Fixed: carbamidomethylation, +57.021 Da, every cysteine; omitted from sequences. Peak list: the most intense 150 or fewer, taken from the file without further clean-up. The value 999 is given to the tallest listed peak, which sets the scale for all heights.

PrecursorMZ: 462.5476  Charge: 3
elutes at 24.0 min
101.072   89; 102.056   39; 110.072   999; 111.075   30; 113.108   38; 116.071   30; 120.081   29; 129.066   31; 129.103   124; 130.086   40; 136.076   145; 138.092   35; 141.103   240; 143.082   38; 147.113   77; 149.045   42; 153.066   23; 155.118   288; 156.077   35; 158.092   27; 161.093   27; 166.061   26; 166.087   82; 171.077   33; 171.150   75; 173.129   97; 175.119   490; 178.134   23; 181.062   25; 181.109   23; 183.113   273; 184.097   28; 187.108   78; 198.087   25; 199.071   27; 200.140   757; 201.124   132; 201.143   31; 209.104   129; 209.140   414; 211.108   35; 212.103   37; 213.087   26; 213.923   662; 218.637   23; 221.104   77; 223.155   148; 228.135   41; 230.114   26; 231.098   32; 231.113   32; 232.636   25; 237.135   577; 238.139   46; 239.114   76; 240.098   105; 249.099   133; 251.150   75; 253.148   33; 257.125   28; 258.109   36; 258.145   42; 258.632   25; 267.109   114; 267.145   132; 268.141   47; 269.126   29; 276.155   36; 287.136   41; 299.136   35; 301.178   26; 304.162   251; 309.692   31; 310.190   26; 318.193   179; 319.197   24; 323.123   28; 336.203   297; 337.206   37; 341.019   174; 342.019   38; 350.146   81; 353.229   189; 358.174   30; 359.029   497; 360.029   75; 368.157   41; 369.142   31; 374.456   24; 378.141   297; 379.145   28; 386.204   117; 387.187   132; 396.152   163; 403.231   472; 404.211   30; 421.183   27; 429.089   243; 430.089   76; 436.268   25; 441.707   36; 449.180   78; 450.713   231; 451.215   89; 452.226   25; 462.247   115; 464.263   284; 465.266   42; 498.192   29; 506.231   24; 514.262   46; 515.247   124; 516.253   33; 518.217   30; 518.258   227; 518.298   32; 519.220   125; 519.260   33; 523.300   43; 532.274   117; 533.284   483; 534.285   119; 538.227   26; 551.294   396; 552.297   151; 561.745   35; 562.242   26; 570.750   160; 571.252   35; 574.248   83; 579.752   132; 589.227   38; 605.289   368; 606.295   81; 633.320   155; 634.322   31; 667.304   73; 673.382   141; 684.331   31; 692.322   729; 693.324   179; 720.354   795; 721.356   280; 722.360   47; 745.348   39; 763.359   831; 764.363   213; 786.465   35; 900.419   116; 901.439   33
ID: NIEEHASSDVER
Certainty: very high, 99%
Close rivals: nothing close
Mods: none
Calculated mass: 1384.6219 Da
Explained intensity: 38%
Residues the ladder does not order: N1-I2
Peak labels: 102.056 -> imm. E, 110.072 -> imm. H, 111.075 -> imm. H 13C, 158.092 -> y1-NH3, 175.119 -> y1, 200.140 -> a2, 201.143 -> a2 13C, 211.108 -> b2-NH3, 228.135 -> b2, 287.136 -> y2-NH3, 304.162 -> y2, 378.141 -> internal-EEH-H2O, 379.145 -> internal-EEH-H2O 13C, 386.204 -> y3-NH3, 396.152 -> internal-EEH, 403.231 -> y3, 441.707 -> y8-H2O 2+, 450.713 -> y8 2+, 451.215 -> y8 2+ 13C, 506.231 -> y9-H2O 2+, 518.258 -> y4, 519.260 -> y4 13C, 570.750 -> y10-H2O 2+, 571.252 -> y10-H2O 2+ 13C, 579.752 -> y10 2+, 605.289 -> y5, 606.295 -> y5 13C, 692.322 -> y6, 693.324 -> precursor 2+, 745.348 -> y7-H2O, 763.359 -> y7, 764.363 -> y7 13C, 900.419 -> y8
Probably mixed in: HVVQSISTQQEK/3 at m/z 461.91, with 147.113 -> y1, 237.135 -> b2, 276.155 -> y2, 336.203 -> b3, 464.263 -> b4, 532.274 -> y4, 551.294 -> b5, 633.320 -> y5, 720.354 -> y6

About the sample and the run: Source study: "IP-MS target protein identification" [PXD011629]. Experimental condition: material: SDS-PAGE gel band of immunoprecipitate; treatment: immunoprecipitation with monoclonal antibody; extract: antibody pull-down, in-gel digest. For digestion, trypsin was used. Peptides were fragmented with HCD.